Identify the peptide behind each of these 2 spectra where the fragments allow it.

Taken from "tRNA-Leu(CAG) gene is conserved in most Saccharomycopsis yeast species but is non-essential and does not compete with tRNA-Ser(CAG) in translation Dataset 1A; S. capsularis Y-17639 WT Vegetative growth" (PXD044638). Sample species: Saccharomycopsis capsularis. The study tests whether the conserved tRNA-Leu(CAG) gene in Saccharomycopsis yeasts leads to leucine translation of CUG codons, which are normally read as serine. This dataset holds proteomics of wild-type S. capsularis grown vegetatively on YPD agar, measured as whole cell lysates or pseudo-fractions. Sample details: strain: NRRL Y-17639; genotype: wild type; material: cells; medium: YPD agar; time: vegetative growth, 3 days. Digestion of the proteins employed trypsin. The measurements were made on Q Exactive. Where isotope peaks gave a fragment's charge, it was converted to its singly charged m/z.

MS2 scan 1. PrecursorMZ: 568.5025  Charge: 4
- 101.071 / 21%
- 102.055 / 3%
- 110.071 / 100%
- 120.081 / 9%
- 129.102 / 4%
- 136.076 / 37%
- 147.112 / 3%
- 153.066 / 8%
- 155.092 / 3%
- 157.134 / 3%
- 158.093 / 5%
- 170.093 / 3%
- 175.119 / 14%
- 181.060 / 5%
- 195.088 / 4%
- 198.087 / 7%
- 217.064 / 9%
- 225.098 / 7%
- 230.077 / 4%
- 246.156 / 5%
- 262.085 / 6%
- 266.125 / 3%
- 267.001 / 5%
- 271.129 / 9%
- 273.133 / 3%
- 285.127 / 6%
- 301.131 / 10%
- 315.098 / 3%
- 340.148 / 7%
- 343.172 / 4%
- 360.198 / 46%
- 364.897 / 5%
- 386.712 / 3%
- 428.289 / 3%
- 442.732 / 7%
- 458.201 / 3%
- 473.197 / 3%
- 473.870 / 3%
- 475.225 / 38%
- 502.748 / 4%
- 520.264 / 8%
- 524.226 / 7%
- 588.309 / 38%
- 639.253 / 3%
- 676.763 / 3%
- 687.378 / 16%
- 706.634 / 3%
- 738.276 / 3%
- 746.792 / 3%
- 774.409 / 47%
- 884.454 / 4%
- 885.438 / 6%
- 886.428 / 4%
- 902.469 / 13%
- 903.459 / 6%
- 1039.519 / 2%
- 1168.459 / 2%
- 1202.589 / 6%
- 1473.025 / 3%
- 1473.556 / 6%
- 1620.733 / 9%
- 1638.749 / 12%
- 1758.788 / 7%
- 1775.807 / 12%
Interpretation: no reliable match

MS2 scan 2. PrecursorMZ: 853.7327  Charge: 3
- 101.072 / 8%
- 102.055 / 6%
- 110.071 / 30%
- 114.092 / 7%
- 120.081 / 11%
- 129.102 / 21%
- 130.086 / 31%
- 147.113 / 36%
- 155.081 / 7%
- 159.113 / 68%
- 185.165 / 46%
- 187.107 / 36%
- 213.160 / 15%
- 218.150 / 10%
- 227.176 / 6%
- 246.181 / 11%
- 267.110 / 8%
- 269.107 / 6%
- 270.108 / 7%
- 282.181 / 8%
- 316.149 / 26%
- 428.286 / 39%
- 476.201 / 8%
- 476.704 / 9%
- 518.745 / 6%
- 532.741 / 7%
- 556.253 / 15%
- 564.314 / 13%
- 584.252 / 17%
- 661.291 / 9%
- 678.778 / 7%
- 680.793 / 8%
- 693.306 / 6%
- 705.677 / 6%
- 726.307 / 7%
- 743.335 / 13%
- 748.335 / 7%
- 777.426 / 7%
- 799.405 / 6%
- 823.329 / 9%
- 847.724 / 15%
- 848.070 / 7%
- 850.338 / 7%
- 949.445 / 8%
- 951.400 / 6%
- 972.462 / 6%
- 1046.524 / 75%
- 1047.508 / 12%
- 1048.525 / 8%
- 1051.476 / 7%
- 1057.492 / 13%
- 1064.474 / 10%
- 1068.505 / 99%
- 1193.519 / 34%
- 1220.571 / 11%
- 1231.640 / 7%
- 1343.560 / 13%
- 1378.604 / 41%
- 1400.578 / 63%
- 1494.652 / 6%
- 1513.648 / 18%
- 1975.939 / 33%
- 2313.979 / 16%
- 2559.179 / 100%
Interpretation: SVEMHHETLEQGLPGDNVGFNVK + a sodium ion in place of a proton (+21.982 Da) (site open)
Confidence: 90%
Other possibilities: none close
What each peak is: y1 at 147.113, y2 at 246.181, y5 at 564.314, y7 at 777.426, y10 at 1068.505, y18 at 1975.939, b2 at 187.107, b3 at 316.149, b5 at 584.252, b7 at 850.338, b8 at 951.400, b8^2 at 476.201, b9 at 1064.474, b9^2 at 532.741, b10 at 1193.519, b11^2 at 661.291, b12 at 1378.604, b21 at 2313.979, y1-H2O at 129.102, y1-NH3 at 130.086, y10-NH3 at 1051.476, b12-H2O^2 at 680.793, a2 at 159.113, a5 at 556.253, prec-H2O^3 at 847.724, prec-NH3^3 at 848.070, prec at 2559.179, int. PG at 155.081, int. HE at 267.110, int. MH at 269.107, imm Q at 101.072, imm E at 102.055, imm H at 110.071, imm F at 120.081, b8^2+i at 476.704